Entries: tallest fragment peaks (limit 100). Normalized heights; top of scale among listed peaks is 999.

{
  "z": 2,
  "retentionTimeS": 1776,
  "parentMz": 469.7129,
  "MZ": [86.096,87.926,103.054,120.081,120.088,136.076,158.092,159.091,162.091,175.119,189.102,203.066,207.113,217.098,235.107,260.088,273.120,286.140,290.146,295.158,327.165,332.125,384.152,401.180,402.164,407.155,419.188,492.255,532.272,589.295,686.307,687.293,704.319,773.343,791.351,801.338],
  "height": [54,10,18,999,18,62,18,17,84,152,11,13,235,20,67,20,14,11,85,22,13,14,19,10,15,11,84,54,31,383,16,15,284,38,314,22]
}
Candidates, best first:
1. FSDGIEDR (confidence 0.99)
Mods: none; Calculated mass: 937.4141 Da; Error: -3.1 ppm; Intensity explained: 89%; Bonds covered: 7 of 7; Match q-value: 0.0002; Precursor neutral mass: 937.411 Da
Peaks accounted for:
- L/I immonium, 86.10
- F immonium, 120.08
- y1-NH3, 158.09
- y1, 175.12
- int. SD, 203.07
- a2, 207.11
- b2-H2O, 217.10
- b2, 235.11
- int. SDG, 260.09
- y2-NH3, 273.12
- int. DGI, 286.14
- y2, 290.15
- b3-H2O, 332.13
- y3-H2O, 401.18
- y3-NH3, 402.16
- b4, 407.16
- y3, 419.19
- y4, 532.27
- y5, 589.30
- y6-H2O, 686.31
- y6-NH3, 687.29
- y6, 704.32
- y7-H2O, 773.34
- y7, 791.35

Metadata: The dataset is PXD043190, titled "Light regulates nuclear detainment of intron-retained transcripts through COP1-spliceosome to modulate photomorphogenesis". The material is from Arabidopsis thaliana. Sample details: genotype: DCS2 overexpression (YFP tag); treatment: immunoprecipitation bait DCS2 (YFP tag). The peptides come from proteins digested with trypsin. Instrument and fragmentation method: Orbitrap Fusion, HCD.